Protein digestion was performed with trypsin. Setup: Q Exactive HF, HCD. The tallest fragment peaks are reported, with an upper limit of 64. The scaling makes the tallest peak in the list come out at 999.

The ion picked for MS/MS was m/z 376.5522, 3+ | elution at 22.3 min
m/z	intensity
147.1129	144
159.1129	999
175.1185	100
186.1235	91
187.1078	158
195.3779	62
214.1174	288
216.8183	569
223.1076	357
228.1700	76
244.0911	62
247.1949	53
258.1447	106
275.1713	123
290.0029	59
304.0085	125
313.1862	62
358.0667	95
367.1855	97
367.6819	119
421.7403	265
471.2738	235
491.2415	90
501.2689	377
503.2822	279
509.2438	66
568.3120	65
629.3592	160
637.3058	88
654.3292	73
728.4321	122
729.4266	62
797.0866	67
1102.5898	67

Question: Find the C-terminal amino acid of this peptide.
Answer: Lysine (K).

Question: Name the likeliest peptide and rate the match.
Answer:
* SVVNVKPEQK, almost certain, 99%

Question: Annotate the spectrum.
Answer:
a2 159.1129
y4 501.2689
internal VN 214.1174
y7^2+ 421.7403
y8^2+ 471.2738
y5 629.3592
b2 187.1078
y1 147.1129
y2 275.1713
y6 728.4321
y2-17 258.1447
internal VN-28 186.1235
internal VK 228.1700
internal VVN 313.1862